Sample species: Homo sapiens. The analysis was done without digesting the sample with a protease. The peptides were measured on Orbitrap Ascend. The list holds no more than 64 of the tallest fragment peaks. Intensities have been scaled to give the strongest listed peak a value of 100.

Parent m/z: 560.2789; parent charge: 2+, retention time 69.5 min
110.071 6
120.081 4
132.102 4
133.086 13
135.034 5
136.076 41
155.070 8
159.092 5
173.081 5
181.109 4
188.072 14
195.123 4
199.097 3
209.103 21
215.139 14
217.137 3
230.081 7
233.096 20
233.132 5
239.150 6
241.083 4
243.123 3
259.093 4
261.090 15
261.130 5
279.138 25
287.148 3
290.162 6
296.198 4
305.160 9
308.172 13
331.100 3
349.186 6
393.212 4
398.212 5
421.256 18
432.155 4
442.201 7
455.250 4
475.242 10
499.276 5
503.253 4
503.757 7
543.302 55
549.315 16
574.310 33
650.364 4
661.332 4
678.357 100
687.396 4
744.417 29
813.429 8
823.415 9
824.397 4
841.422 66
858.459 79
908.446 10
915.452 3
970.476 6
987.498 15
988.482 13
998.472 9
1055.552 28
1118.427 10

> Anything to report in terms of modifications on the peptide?
Yes. To be listed: oxidation on M8.

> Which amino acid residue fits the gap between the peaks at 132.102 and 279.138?
The separation is 147.036, consistent with methionine (M) with oxidation at residue mass 147.035.

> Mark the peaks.
mz,ion
110.071,imm H
132.102,y1
136.076,imm Y
181.109,a2
209.103,b2
215.139,y2-CH4SO
279.138,y2
290.162,b3-H2O
308.172,b3
421.256,b4
442.201,y3
549.315,b5
650.364,a6
661.332,b6-NH3
678.357,b6
813.429,a7
823.415,b7-H2O
824.397,b7-NH3
841.422,b7

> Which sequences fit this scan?
HAVIQEYM(ox)L - 99%
Probably co-isolated: MENGIVRNW, charge 2, m/z 559.77; its peaks: b2 261.090, b4 432.155, y3 475.242, y4 574.310, y5 687.396, y6 744.417, y7 858.459, y8 987.498